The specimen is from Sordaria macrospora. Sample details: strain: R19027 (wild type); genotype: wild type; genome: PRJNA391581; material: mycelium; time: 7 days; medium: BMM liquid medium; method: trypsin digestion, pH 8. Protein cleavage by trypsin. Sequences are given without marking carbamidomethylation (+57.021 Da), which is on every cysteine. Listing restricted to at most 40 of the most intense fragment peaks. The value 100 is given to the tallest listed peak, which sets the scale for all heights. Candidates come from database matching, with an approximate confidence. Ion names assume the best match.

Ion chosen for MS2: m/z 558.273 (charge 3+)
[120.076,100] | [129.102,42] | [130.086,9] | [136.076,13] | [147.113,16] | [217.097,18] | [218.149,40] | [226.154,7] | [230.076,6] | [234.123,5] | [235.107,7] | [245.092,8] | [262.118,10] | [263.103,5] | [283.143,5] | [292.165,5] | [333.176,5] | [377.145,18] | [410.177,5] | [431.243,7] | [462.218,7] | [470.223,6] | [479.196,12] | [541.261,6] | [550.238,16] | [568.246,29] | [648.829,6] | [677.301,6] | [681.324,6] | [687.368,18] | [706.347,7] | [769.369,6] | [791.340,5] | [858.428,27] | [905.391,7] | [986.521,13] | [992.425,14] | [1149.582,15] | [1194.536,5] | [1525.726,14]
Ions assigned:
y1: 147.11
y2: 218.15
y3: 333.18
y4: 462.22
y6: 687.37
y8: 858.43
y9: 986.52
y10: 1149.58
y11^2: 648.83
y12^2: 706.35
y13: 1525.73
b2: 262.12
b3: 377.15
y1-H2O: 129.10
y1-NH3: 130.09
b2-NH3: 245.09
a2: 234.12
int. PK: 226.15
int. ND: 230.08
int. DF-CO: 235.11
int. DF: 263.10
int. YK: 292.17
int. PKED: 470.22
int. PKEDA: 541.26
immonium Y: 136.08
Assignment: FNDFYKGNPKEDAK - 99%
Modified residues: none; Calculated mass: 1671.7893 Da; Backbone bonds with an ion: 11 of 13; Source protein: DNA ligase (SMACR_00082, A0A8S8ZKB7); Position in protein: 209-222; Observed mass: 1671.797 Da; Order not fixed by the main ion series: G7-N8, P9-K10
Looks chimeric with: HSNASAISNNMDHFK, charge 3, m/z 558.25; its peaks: b4 410.18, y3 431.24, b6 568.25, y7 905.39, y8 992.43